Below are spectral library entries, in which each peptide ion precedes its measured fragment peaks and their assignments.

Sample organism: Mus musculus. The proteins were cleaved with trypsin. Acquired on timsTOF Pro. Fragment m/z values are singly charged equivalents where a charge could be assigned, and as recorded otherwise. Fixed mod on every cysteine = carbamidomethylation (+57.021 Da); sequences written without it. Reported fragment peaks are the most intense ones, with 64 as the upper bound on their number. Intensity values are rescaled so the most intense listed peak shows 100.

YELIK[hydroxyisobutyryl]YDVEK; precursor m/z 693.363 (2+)
-----
243.130[1]
265.118[4] a2
293.110[7] b2
369.218[1]
375.227[2] y3
406.194[11] b3
490.251[4] y4
491.281[3]
519.288[4] b4
592.298[1] int. K[hydroxyisobutyryl]YDV
597.321[2]
606.312[1] int. IK[hydroxyisobutyryl]YD
620.333[1]
653.312[12] y5
689.409[1]
705.414[2] a5
733.418[2] b5
819.468[2]
867.445[30] y6
970.486[1]
974.542[1]
980.531[22] y7
1011.491[1] b7
1076.545[1]
1078.644[2]
1093.613[34] y8
1188.664[3]
1189.643[1]
1222.657[2] y9
1285.714[19]
1349.694[3]
1367.721[8]
1384.786[100]
1385.722[40] parent
1790.957[1]
-----
Posterior probability: 90%